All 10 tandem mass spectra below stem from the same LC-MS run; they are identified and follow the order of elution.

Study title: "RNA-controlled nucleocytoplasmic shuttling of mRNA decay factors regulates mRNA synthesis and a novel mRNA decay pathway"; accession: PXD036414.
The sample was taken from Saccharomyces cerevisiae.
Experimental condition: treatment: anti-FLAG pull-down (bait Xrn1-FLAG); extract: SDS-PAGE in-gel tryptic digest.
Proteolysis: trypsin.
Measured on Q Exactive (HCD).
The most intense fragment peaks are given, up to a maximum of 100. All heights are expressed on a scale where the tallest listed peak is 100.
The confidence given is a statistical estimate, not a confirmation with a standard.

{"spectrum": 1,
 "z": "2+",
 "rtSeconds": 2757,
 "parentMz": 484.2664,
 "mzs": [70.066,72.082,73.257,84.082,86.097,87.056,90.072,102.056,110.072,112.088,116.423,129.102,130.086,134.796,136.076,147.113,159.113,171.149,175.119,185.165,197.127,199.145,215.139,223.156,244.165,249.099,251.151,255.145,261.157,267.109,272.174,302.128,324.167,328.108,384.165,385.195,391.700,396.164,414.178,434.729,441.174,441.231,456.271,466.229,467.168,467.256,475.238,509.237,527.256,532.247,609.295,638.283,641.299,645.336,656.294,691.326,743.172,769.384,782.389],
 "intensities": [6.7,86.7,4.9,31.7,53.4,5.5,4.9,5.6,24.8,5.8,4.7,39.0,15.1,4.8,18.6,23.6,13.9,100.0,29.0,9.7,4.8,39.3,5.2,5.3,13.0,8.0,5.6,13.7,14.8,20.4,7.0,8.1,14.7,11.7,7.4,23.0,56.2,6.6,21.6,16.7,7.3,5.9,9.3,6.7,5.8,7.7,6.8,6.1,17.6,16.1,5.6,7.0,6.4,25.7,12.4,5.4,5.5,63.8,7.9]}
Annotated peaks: 72.082 imm. V, 84.082 imm. K-NH3, 86.097 imm. L/I, 87.056 imm. N, 102.056 imm. E, 110.072 imm. H, 129.102 y1-H2O, 130.086 y1-NH3, 147.113 y1, 171.149 a2, 199.145 b2, 249.099 internal EH-H2O, 261.157 y2, 267.109 internal EH, 385.195 y6++, 434.729 y7++, 509.237 internal LEHE, 527.256 y4, 638.283 y5-H2O, 656.294 y5, 769.384 y6
Candidate peptides:
  VVLEHENK [0.99]
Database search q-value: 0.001
Order taken from the database: H5-E6
Looks chimeric with: SVHLQNDR [z=2] - 175.119 y1, 324.167 b3, 532.247 y4, 645.336 y5, 782.389 y6

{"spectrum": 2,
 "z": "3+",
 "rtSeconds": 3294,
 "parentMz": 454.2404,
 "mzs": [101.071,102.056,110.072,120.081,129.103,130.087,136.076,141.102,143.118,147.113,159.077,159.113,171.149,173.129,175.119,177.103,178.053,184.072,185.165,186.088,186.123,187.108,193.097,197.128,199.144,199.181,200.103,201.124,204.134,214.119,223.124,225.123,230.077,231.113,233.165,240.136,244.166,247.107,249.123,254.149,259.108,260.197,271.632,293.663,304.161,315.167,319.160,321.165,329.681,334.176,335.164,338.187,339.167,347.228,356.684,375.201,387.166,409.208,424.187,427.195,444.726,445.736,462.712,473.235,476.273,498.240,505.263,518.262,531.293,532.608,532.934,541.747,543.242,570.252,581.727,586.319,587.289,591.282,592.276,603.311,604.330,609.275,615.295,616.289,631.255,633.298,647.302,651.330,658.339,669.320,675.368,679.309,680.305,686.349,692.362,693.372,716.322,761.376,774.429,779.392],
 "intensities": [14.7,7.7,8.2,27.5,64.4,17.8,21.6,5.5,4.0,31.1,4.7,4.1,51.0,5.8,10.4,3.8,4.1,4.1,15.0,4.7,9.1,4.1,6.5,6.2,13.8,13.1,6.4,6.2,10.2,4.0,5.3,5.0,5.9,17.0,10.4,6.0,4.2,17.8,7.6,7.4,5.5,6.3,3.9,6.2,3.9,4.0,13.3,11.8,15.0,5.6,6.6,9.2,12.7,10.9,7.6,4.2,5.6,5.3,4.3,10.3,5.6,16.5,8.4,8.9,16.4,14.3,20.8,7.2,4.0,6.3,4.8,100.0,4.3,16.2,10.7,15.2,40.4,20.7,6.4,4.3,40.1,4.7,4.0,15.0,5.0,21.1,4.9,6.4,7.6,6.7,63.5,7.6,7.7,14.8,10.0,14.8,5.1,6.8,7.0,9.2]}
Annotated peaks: 101.071 imm. Q, 102.056 imm. E, 129.103 y1-H2O, 130.087 y1-NH3, 147.113 y1, 186.123 b2, 260.197 y2, 293.663 y5-H2O++, 315.167 b3, 335.164 b7-NH3++, 338.187 y6++, 347.228 y3, 473.235 b5, 476.273 y4, 570.252 b6-NH3, 586.319 y5-H2O, 604.330 y5, 658.339 y6-NH3, 669.320 b7-NH3, 675.368 y6, 686.349 b7, 774.429 y7
Candidate peptides:
  GKESANVAQESLK [0.99]
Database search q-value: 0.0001
Order taken from the database: G1-K2, S4-A5

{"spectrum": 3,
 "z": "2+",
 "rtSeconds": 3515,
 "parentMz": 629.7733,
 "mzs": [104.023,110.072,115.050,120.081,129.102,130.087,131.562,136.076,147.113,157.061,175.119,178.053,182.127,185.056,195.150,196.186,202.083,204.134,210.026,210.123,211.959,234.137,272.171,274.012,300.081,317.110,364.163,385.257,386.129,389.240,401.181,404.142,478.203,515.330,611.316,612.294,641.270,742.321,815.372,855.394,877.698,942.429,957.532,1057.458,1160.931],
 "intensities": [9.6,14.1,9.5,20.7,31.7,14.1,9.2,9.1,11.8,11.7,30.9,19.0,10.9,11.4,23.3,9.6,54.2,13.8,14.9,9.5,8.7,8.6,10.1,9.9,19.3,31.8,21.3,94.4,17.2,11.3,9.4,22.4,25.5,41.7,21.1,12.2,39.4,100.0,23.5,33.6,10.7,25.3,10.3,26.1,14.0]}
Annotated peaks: 129.102 y1-H2O, 130.087 y1-NH3, 136.076 imm. Y, 147.113 y1, 185.056 b2-NH3, 202.083 b2, 204.134 y2, 300.081 b3-NH3, 317.110 b3, 364.163 y3, 386.129 b4-H2O, 404.142 b4, 478.203 y4, 641.270 y5, 742.321 y6, 855.394 y7, 942.429 y8, 1057.458 y9
Candidate peptides:
  SNDSLTYNC(+57.02)GK [0.99]
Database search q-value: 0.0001
Order taken from the database: S1-N2

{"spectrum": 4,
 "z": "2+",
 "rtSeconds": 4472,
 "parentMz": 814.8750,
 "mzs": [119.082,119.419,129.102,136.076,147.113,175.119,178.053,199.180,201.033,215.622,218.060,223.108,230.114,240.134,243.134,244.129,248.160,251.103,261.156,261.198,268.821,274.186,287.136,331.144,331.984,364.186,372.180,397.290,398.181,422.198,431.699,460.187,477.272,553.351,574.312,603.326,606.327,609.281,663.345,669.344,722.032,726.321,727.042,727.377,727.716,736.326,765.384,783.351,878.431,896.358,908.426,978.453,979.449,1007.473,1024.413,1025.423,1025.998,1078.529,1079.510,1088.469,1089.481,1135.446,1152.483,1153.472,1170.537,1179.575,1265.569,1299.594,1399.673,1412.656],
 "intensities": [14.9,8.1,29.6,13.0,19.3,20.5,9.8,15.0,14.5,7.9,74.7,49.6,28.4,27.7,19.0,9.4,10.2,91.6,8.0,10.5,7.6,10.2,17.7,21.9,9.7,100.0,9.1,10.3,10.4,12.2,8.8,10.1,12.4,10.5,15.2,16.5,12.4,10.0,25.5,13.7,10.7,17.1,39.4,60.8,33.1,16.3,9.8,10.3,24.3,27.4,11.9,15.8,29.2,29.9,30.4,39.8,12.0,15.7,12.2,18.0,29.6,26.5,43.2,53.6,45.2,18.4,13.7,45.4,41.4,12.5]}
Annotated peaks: 136.076 imm. Y, 175.119 y1, 223.108 a2, 251.103 b2, 274.186 y2, 364.186 b3, 477.272 b4, 736.326 y6, 896.358 y7, 1024.413 y8, 1135.446 y9-NH3, 1152.483 y9, 1265.569 y10
Candidate peptides:
  SYLIQQC(+57.02)GM(+15.99)EEVR [0.99]
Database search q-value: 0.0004
Order taken from the database: S1-Y2, G8-E11

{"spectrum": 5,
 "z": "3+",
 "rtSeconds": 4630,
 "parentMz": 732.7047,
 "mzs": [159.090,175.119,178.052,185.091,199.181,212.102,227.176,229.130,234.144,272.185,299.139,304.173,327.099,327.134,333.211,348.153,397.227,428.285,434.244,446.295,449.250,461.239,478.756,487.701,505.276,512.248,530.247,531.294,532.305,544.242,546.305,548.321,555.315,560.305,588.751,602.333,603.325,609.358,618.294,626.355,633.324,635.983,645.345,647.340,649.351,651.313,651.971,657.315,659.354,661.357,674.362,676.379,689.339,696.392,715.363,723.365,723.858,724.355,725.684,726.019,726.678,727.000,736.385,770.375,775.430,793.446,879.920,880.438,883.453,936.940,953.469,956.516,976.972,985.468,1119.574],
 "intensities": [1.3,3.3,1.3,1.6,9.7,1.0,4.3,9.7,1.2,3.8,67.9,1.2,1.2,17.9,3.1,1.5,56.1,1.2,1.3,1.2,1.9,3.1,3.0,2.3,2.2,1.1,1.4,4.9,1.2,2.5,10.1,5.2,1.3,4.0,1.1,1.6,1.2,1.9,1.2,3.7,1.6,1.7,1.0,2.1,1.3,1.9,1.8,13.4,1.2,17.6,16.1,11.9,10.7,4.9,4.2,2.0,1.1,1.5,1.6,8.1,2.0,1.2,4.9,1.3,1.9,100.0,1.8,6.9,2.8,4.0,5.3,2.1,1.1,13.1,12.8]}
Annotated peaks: 199.181 a2, 227.176 b2, 560.305 y5-H2O, 649.351 y6, 657.315 y17+++, 736.385 y7, 879.920 y15++, 883.453 y8, 936.940 y16++, 953.469 y17-CH4SO++, 985.468 y17++
Candidate peptides:
  ILPNEDRQSM(+15.99)LFSATQTTK [0.90]
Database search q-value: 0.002
Order taken from the database: E5-L11, A14-K19

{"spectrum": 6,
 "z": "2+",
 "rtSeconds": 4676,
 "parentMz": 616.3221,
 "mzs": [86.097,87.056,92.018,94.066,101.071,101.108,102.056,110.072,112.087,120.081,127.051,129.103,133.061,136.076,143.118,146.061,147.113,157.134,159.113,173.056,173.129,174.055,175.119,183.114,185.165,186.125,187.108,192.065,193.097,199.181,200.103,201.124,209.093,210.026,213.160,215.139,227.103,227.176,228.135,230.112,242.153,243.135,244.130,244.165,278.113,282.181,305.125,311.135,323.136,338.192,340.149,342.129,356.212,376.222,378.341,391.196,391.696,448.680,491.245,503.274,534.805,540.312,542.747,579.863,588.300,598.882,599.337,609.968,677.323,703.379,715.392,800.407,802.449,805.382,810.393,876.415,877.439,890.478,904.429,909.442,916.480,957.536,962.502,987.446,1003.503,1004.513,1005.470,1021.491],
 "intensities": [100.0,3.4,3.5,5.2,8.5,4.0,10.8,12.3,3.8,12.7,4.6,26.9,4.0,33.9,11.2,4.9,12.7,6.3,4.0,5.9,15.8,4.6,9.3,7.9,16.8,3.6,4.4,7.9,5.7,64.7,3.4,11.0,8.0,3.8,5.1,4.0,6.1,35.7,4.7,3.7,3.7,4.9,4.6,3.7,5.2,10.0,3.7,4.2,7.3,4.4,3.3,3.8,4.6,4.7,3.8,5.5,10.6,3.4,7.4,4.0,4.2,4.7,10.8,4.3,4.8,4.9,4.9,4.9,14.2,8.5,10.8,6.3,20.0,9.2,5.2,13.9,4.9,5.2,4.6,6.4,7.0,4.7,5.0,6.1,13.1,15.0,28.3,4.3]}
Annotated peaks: 86.097 imm. L/I, 101.071 imm. Q, 101.108 imm. K, 102.056 imm. E, 129.103 y1-H2O, 147.113 y1, 199.181 a2, 227.176 b2, 356.212 b3, 376.222 y3, 491.245 y4, 677.323 y5, 805.382 y6, 876.415 y7, 987.446 y8-H2O, 1005.470 y8
Candidate peptides:
  LLEAQWDTQK [0.99]
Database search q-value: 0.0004
Order taken from the database: T8-Q9

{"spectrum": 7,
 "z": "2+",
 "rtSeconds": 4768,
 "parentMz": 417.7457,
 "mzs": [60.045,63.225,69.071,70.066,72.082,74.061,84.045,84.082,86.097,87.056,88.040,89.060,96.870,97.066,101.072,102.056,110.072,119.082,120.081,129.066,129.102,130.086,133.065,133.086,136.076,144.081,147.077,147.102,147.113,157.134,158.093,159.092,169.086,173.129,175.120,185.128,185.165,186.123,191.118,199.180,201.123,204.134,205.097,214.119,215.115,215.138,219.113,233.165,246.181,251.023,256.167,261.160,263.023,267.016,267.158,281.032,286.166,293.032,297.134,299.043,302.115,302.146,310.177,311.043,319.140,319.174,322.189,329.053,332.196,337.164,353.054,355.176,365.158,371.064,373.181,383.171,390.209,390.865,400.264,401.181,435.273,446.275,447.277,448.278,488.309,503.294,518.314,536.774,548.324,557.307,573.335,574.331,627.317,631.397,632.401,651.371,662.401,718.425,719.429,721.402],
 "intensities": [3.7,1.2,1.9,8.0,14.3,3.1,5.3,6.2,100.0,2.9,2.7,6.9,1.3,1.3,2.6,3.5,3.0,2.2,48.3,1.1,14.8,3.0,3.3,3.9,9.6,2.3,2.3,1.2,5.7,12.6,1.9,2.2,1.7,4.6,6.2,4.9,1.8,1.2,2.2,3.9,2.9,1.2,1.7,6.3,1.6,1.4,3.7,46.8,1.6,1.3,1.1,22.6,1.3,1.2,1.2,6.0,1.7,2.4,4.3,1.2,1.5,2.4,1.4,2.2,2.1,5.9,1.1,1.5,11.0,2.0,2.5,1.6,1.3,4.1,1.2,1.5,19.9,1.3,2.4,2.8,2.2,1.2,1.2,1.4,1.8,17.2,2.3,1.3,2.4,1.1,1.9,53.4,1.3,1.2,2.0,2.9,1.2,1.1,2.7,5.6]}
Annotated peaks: 60.045 imm. S, 86.097 imm. L/I, 120.081 imm. F, 157.134 internal AL-CO, 158.093 y1-NH3, 175.120 y1, 185.128 internal AL, 191.118 internal FA-CO, 215.115 y2-NH3, 219.113 internal FA, 233.165 a2, 256.167 internal ALA, 261.160 b2, 302.146 y3-NH3, 319.174 y3, 332.196 b3, 373.181 y4-NH3, 390.209 y4, 503.294 y5, 557.307 y6-NH3, 574.331 y6, 721.402 y7
Candidate peptides:
  LFALASGR [0.99]
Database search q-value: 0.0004
Order taken from the database: S6-G7

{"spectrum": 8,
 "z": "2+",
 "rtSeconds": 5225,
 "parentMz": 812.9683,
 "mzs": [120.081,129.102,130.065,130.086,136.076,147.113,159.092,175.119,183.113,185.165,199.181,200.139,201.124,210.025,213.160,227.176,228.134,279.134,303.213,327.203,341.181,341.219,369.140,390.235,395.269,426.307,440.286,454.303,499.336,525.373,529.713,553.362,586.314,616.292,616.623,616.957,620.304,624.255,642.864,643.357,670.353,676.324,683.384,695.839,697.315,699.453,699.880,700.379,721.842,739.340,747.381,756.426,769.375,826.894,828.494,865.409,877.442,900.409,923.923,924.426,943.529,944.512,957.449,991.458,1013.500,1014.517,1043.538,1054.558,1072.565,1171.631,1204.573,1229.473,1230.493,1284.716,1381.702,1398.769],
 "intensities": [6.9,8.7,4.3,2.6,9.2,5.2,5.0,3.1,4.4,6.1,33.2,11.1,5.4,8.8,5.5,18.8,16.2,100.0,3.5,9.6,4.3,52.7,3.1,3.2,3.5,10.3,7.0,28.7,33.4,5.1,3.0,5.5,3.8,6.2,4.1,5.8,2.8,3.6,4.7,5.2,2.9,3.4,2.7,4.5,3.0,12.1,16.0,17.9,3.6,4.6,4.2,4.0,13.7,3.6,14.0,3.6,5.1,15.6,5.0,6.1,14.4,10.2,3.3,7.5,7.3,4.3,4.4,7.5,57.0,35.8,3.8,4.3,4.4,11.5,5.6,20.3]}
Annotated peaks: 129.102 y1-H2O, 130.086 y1-NH3, 147.113 y1, 183.113 internal SL-H2O, 185.165 internal LV-CO, 199.181 a2, 200.139 internal IN-CO, 201.124 internal SL, 213.160 internal LV, 227.176 b2, 228.134 internal IN, 303.213 y2, 327.203 internal NLV, 341.219 b3, 426.307 a4, 440.286 internal INLV, 454.303 b4, 499.336 y4, 586.314 y10++, 642.864 y11++, 699.453 y6, 699.880 y12++, 700.379 y12++ M+1, 756.426 y13++, 828.494 y7, 943.529 y8, 1054.558 y9-H2O, 1072.565 y9, 1171.631 y10, 1284.716 y11, 1398.769 y12
Candidate peptides:
  LINLVEDESLPVRK [0.99]
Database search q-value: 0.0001
Order taken from the database: S9-L10, P11-V12

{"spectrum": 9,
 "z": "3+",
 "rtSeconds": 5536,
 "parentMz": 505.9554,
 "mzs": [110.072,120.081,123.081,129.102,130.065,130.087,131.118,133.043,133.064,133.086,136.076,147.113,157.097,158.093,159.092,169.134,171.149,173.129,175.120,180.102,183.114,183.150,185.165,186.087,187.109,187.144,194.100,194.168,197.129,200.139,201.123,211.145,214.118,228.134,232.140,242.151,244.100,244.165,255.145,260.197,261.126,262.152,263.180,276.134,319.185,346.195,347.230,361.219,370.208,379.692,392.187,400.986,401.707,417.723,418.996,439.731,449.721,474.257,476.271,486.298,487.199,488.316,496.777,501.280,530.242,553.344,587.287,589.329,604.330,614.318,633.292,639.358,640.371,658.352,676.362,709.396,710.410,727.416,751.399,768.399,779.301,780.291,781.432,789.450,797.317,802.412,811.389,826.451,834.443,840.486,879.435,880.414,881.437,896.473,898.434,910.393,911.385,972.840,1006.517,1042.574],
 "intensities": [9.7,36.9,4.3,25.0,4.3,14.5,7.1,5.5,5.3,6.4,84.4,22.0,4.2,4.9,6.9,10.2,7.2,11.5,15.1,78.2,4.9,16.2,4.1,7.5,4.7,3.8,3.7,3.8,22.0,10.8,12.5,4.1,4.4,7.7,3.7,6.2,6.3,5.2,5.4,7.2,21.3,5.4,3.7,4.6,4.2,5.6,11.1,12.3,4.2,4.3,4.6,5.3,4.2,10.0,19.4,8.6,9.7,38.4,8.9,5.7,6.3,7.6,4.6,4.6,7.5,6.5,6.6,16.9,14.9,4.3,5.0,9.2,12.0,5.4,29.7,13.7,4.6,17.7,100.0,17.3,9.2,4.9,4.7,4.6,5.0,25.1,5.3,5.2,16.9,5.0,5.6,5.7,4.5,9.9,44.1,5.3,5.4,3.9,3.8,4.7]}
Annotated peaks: 158.093 y1-NH3, 175.120 y1, 262.152 y2, 361.219 y3, 553.344 b5, 589.329 y5, 640.371 b6, 658.352 y6-H2O, 676.362 y6, 709.396 b7-H2O, 727.416 b7, 789.450 y7, 840.486 b8
Candidate peptides:
  VRPSLSSLSDLVSR [0.90]
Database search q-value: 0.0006
Order taken from the database: V1-L5, D10-L11

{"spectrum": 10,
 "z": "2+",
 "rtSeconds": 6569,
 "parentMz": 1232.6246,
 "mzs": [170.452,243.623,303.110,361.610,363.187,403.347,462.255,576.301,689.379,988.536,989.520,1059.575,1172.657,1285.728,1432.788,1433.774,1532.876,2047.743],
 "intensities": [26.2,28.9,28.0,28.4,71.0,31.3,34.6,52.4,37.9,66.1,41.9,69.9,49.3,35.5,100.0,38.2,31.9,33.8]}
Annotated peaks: 363.187 y3, 462.255 y4, 576.301 y5, 689.379 y6, 988.536 y9, 1059.575 y10, 1172.657 y11, 1285.728 y12, 1432.788 y13
Candidate peptides:
  IDM(+15.99)GDGTNLVM(+15.99)ILAGELLNVSEK [0.90]
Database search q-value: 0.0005
Order taken from the database: I1-V10, G15-L17, S21-K23